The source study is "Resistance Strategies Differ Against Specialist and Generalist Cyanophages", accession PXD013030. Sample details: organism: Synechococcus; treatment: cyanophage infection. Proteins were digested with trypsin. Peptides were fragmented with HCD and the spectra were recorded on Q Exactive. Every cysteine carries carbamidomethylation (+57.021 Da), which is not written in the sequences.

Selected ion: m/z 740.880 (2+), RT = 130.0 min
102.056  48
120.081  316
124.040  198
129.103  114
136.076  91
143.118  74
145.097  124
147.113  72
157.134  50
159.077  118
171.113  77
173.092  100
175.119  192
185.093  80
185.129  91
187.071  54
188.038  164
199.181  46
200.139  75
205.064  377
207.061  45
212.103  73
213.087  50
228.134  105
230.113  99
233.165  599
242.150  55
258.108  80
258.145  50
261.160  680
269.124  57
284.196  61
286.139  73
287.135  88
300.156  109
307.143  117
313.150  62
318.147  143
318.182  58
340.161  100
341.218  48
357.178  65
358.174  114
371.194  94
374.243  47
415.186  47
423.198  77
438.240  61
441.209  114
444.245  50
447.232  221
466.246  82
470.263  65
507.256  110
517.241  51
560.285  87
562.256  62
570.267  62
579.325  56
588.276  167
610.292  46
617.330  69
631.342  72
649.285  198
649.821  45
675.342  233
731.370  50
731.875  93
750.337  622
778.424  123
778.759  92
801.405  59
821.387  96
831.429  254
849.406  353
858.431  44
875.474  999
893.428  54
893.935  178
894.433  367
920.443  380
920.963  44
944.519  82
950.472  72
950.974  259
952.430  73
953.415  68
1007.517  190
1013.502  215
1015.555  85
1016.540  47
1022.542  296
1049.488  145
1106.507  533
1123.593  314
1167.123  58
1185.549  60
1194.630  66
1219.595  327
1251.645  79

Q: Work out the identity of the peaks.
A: 175.119 (y1); 466.246 (y3); 579.325 (y4); 778.424 (y6); 875.474 (y7); 438.240 (y7^2); 1022.542 (y8); 1123.593 (y9); 1194.630 (y10); 1251.645 (y11); 159.077 (b2); 230.113 (b3); 287.135 (b4); 358.174 (b5); 212.103 (b3-H2O); 269.124 (b4-H2O); 340.161 (b5-H2O); 441.209 (b6-H2O); 588.276 (b7-H2O); 731.875 (parent-H2O^2); 120.081 (immonium F); 136.076 (immonium Y)

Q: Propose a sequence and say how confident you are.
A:
* TGAGATFPAQIYQR: 0.99

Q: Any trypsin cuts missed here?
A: The peptide contains none.

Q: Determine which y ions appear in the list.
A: y1, y3, y4, y6, y7, y8, y9, y10 and y11.